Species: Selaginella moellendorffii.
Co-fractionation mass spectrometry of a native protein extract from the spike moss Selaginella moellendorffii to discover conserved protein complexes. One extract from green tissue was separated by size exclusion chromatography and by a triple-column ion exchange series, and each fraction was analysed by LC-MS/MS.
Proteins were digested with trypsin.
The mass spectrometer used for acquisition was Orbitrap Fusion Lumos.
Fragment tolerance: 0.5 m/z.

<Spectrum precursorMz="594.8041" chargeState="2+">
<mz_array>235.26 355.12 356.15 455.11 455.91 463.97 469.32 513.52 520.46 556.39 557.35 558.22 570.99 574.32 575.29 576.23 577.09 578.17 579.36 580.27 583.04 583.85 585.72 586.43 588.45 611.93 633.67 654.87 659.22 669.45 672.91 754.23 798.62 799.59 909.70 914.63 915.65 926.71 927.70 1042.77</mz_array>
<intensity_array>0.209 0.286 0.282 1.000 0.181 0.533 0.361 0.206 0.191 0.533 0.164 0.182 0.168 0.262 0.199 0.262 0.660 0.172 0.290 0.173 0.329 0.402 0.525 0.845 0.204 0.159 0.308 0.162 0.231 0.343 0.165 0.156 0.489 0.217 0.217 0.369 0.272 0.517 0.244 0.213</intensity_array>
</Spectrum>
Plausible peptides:
1. YVQELSGHQK (confidence 99%)
Chemical formula: C52H81N15O17
Marked peaks: 235.26 [a2], 463.97 [y8++], 469.32 [y4], 520.46 [b4], 556.39 [y5], 557.35 [y5 M+1], 585.72 [parent-H2O++], 633.67 [b5], 669.45 [y6], 798.62 [y7], 799.59 [y7 M+1], 909.70 [y8-NH3], 914.63 [b8], 915.65 [b8 M+1], 926.71 [y8], 927.70 [y8 M+1], 1042.77 [b9]